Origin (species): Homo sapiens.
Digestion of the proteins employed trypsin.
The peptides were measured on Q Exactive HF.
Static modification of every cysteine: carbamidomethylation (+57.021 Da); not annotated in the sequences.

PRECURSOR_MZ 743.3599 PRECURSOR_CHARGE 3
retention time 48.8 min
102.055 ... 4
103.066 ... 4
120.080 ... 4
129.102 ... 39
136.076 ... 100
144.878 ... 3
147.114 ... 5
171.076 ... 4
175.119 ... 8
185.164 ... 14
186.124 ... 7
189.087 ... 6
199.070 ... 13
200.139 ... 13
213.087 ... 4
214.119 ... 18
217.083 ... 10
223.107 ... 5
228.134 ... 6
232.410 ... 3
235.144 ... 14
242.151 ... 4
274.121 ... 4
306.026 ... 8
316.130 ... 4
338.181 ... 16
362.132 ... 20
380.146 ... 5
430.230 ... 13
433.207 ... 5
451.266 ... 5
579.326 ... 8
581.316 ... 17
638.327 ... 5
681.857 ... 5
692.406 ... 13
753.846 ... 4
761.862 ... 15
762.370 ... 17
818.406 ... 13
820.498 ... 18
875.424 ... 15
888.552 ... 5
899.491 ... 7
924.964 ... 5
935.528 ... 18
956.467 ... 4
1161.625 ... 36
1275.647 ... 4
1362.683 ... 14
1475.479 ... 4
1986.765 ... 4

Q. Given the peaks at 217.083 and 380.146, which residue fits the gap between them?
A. They sit 163.063 apart, and that matches tyrosine (Y) (residue mass 163.063).

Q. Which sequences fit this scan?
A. ESYVNLCSNPEDKLQIYR (prob. 0.99)

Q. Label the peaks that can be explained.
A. 136.076: Imm-Y, 1161.625: y9, 362.132: b3-H2O, 820.498: y6, 935.528: y7, 214.119: int. VN, 762.370: y12^2+i, 581.316: y9^2, 338.181: y2, 761.862: y12^2, 875.424: y14^2, 1362.683: y11, 692.406: y5, 199.070: b2-H2O, 200.139: int. NL-CO, 818.406: y13^2, 217.083: b2, 175.119: y1, 579.326: y4, 186.124: int. VN-CO, 189.087: a2, 228.134: int. NL, 380.146: b3, 681.857: y11^2, 638.327: y10^2, 451.266: y3, 924.964: y15^2, 1275.647: y10, 242.151: int. LQ, 102.055: a1, 274.121: int. LC

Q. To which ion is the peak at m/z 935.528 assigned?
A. The peak at m/z 935.528 comes from y7, that is, the last 7 residues (DKLQIYR), charge 1+.

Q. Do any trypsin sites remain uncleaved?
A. Count: 1. Location: after K13.

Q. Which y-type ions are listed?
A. y1, y2, y3, y4, y5, y6, y7, y9, y10, y11, y12, y13, y14 and y15.